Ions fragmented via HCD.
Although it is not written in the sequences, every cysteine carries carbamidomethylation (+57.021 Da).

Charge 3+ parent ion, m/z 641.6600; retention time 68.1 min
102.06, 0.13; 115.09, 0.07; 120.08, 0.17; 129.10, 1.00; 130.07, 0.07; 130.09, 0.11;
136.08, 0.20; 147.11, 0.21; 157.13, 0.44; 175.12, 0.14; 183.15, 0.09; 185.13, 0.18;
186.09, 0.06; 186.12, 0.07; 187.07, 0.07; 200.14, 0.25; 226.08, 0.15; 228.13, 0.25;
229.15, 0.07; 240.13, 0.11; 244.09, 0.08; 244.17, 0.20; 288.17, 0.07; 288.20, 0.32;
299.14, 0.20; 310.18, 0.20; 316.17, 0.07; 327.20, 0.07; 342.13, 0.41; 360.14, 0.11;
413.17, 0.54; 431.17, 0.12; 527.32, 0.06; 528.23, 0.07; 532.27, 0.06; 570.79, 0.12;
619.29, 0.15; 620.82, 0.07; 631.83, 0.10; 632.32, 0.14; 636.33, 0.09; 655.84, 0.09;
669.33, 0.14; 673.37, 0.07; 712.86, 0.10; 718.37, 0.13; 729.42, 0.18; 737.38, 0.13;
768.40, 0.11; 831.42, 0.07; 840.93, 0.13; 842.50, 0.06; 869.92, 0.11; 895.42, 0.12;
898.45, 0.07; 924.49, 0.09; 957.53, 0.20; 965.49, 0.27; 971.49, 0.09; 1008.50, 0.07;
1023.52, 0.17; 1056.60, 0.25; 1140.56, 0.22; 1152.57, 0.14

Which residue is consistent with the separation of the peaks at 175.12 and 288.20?
The spacing comes out at 113.08. That corresponds to leucine or isoleucine (L/I), residue mass 113.08.

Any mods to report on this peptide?
None.

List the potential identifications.
ALENANAVSEGVVHEDLR (very high)

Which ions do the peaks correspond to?
ion	m/z
a2	157.13
y2	288.20
y10	1140.56
b2	185.13
y1	175.12
y5	669.33
E immonium	102.06
y10^2	570.79
y6	768.40
y16^2	869.92
y13^2	712.86
y8	924.49
y12^2	655.84
y4	532.27

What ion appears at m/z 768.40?
m/z 768.40 is due to y6, that is, the last 6 residues (VHEDLR), charge 1+.

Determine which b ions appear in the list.
b2.